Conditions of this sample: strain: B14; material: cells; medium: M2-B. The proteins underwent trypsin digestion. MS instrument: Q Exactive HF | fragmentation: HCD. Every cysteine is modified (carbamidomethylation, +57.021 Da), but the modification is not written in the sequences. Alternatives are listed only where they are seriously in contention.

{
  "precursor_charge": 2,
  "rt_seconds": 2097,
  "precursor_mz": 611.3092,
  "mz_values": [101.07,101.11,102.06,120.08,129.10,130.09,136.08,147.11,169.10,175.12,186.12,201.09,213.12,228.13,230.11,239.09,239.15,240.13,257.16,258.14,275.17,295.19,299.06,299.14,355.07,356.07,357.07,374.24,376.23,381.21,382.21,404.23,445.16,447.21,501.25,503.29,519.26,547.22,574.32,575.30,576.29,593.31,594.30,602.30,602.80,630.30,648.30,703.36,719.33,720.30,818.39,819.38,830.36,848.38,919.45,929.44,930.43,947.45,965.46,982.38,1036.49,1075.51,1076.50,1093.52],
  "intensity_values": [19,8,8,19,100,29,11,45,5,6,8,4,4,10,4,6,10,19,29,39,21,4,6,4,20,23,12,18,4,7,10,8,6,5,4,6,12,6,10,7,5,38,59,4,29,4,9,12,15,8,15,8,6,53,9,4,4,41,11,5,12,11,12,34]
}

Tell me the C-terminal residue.
K (lysine).

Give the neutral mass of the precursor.
The calculation (m/z − 1.00728) × 2 returns 1220.604 Da.

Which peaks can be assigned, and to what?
{"y1-H2O": 129.10, "b8": 848.38, "y1": 147.11, "b9": 947.45, "y2-NH3": 258.14, "y10": 1093.52, "parent-NH3++": 602.80, "b3": 257.16, "y1-NH3": 130.09, "y2": 275.17, "immonium Q": 101.07, "b3-NH3": 240.13, "immonium F": 120.08, "y3": 374.24, "y7": 818.39, "b7": 719.33, "y6": 703.36, "y10-NH3": 1076.50, "b5": 519.26, "y9": 1036.49, "b10": 1075.51, "y8": 965.46, "b3-H2O": 239.15, "internal-VQ": 228.13, "y5": 574.32, "a9": 919.45, "b6": 648.30, "a1": 101.11, "b2": 186.12, "b4": 404.23, "immonium E": 102.06, "y4": 503.29, "internal-DEAE": 445.16, "b8-H2O": 830.36, "b2-NH3": 169.10, "b5-H2O": 501.25, "b9-H2O": 929.44, "internal-EA": 201.09, "a4": 376.23}

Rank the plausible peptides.
KGAFDEAEVQK
Certainty: 0.99

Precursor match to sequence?
That is an error of +0.1 ppm, since the calculated m/z is 611.3091.

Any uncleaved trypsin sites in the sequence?
1 found, after K1.

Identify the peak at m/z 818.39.
For m/z 818.39, the assignment is y7: the last 7 residues (DEAEVQK), charge 1+.